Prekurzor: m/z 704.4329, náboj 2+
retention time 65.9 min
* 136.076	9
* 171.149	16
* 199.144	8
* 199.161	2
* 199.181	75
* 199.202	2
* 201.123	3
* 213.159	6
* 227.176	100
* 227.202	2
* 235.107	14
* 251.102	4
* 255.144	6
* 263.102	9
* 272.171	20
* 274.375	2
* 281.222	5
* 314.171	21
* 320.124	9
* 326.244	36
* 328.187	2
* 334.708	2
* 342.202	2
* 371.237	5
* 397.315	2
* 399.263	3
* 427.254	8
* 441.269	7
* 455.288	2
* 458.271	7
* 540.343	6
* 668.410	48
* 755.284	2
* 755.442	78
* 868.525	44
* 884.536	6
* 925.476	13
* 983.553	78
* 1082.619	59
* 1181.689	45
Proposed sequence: LIVVDISPISVPR
Estimated confidence: very strong
Alternative assignments: nothing close
Elemental formula: C65H114N16O18
Calculated mass: 1406.8497 Da
Precursor error: +1.1 ppm
Matched intensity: 88%
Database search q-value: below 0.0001
Observed mass: 1406.851 Da
Peaks accounted for: 171.149 internal VV-CO; 199.144 internal VV; 199.181 a2; 201.123 internal IS; 213.159 internal IV; 227.176 b2; 255.144 y2-NH3; 272.171 y2; 314.171 internal VVD; 326.244 b3; 328.187 internal VDI; 334.708 y6^2+; 371.237 y3; 427.254 internal IVVD; 458.271 y4; 540.343 b5; 668.410 y6; 755.442 y7; 868.525 y8; 983.553 y9; 1082.619 y10; 1181.689 y11

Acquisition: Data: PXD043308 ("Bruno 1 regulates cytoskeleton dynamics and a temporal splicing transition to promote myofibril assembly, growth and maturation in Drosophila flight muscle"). Source organism: Drosophila melanogaster. Experimental condition: material: flight muscle. Protease used: trypsin. Fragmentation: HCD; instrument: Q Exactive HF.